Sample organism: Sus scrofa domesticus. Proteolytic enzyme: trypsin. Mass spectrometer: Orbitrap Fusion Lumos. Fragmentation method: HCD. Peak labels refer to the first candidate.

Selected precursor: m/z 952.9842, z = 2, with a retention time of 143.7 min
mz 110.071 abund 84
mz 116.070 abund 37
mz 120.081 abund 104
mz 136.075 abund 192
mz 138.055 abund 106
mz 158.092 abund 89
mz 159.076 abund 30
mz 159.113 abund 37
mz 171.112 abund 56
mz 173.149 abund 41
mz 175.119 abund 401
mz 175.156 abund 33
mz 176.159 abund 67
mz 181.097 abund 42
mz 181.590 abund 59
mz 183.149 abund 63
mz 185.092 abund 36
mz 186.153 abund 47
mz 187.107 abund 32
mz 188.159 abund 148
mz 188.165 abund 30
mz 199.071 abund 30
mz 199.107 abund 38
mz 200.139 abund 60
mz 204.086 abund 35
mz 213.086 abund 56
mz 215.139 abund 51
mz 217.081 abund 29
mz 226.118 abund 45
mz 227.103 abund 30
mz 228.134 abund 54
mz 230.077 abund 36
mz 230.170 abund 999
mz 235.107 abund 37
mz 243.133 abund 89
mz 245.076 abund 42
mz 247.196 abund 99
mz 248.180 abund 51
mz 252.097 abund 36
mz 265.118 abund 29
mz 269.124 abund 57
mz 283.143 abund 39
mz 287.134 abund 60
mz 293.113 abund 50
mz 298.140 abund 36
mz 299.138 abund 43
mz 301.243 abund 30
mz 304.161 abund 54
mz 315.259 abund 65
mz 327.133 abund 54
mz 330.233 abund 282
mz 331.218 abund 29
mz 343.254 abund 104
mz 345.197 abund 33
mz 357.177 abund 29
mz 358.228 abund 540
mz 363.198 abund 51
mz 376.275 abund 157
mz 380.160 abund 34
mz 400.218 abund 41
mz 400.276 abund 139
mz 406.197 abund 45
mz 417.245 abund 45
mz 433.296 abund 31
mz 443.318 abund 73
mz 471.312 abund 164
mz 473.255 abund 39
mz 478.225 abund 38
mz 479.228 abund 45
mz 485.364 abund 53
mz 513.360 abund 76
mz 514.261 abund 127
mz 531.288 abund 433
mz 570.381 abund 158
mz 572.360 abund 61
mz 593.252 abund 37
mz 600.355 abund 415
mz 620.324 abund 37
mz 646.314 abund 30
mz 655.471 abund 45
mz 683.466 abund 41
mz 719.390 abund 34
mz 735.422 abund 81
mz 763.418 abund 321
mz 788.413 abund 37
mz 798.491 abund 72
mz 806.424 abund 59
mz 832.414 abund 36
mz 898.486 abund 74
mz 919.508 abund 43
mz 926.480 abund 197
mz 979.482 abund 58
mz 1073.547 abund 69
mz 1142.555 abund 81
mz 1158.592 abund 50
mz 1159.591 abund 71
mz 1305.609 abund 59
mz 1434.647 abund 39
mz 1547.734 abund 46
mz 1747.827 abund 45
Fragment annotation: y1 at 175.119; y2 at 304.161; y3 at 417.245; y4 at 531.288; y5 at 646.314; y7 at 832.414; y8 at 979.482; y9 at 1142.555; y10 at 1305.609; y11 at 1434.647; y12 at 1547.734; b1 at 358.228; b2 at 471.312; b3 at 600.355; b4 at 763.418; b5 at 926.480; b6 at 1073.547; y1-NH3 at 158.092; y2-NH3 at 287.134; y3-NH3 at 400.218; y4-NH3 at 514.261; a1 at 330.233; a2 at 443.318; a3 at 572.360; a4 at 735.422; a5 at 898.486; int(SV-CO) at 159.113; int(SV) at 187.107; int(NL-CO) at 200.139; int(IE-CO) at 215.139; int(NL) at 228.134; int(DN) at 230.077; int(FS) at 235.107; int(IE) at 243.133; int(EY-CO) at 265.118; int(EY) at 293.113; int(YY-CO) at 299.138; int(YY) at 327.133; int(NLE) at 357.177; int(IEY) at 406.197; Imm-F at 120.081; Imm-Y at 136.075; intact tag at 230.170
Match: (tmt)-QIEYYFSVDNLER
Certainty: very strong, 99%
Mass error: +1.0 ppm
Share of listed intensity explained: 65%
Cleavages seen: 11 of 12
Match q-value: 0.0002
Observed mass: 1903.954 Da
Residues whose order the peaks leave open: S7-V8